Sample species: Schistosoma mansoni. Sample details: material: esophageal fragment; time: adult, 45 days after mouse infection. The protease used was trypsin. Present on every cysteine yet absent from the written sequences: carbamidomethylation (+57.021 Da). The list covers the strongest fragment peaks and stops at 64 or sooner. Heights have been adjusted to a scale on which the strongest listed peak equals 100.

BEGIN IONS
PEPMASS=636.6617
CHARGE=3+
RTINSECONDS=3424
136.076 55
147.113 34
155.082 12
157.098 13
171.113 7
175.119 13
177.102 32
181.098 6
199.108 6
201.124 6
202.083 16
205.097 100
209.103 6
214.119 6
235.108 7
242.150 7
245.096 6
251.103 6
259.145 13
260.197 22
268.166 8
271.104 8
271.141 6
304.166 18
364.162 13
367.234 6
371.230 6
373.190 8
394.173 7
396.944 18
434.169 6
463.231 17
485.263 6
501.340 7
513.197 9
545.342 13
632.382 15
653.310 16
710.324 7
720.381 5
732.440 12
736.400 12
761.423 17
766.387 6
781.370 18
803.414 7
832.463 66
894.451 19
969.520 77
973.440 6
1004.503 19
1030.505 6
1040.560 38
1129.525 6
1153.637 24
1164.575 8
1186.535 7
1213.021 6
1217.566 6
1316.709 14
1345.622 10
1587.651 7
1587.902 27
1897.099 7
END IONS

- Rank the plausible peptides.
  1. FGVNSSYLAHAEMLQIK (secure)

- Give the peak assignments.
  {"136.076": "Imm-Y", "147.113": "y1", "157.098": "internal-GV", "177.102": "a2", "202.083": "internal-NS", "205.097": "b2", "209.103": "internal-AH", "214.119": "internal-VN", "242.150": "internal-LQ", "251.103": "internal-SY", "260.197": "y2", "271.141": "internal-GVN", "304.166": "b3", "371.230": "y3-NH3", "373.190": "internal-MLQ", "485.263": "y8²⁺", "501.340": "y4", "632.382": "y5", "761.423": "y6", "832.463": "y7", "969.520": "y8", "1040.560": "y9", "1153.637": "y10", "1316.709": "y11"}

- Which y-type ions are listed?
  y1, y2, y4, y5, y6, y7, y8, y9, y10 and y11.

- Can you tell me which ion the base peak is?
  The ion b2 accounts for m/z 205.097: the first 2 residues (FG), charge 1+.

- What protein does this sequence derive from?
  glutamate synthase (NADH) (A0A3Q0KL96), residues 986 to 1002; it is shared, with other genes numbering 1.